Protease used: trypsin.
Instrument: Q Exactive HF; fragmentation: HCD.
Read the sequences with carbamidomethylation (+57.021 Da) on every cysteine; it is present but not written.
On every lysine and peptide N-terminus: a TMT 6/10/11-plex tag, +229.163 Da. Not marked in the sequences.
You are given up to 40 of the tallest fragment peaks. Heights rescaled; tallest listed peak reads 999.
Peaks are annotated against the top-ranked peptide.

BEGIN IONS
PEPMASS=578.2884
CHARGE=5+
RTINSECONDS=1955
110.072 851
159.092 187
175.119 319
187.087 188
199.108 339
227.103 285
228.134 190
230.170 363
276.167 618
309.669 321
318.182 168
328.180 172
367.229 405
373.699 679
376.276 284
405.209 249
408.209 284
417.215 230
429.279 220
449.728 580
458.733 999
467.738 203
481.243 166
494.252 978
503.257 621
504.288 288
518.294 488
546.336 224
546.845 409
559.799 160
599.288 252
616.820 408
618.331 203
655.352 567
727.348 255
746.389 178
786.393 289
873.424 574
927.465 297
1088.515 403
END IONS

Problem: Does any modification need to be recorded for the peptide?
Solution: None.

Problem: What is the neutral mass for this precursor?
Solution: Evaluating 5 × (m/z − 1.00728) gives 2886.406 Da.

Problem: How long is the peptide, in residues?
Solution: Residues: 23.

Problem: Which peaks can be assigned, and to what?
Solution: imm(H) at 110.07; y1 at 175.12; internal PE-28 at 199.11; internal PE at 227.10; internal IN at 228.13; whole tag at 230.17; y2 at 276.17; b3^2 at 309.67; y5^2 at 328.18; b1 at 367.23; b4^2 at 373.70; y3 at 405.21; b5-18^2 at 408.21; b5^2 at 417.22; b6-18^2 at 458.73; b6^2 at 467.74; internal HLET at 481.24; b7-18^2 at 494.25; b7^2 at 503.26; b2 at 504.29; y4 at 518.29; b8^2 at 559.80; b9^2 at 616.82; b3 at 618.33; y5 at 655.35; b4 at 746.39; y6 at 786.39; y7 at 873.42; y9 at 1088.52

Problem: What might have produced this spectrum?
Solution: HHNQSTAINLNNPESQSMHLETR [99%]

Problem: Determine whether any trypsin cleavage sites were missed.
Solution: The peptide contains none.

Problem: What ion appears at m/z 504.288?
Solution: The ion observed at m/z 504.288 is b2. It represents the first 2 residues (HH), charge 1+.

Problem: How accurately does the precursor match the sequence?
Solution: Theory gives m/z 578.2872; the error is then +2.2 ppm.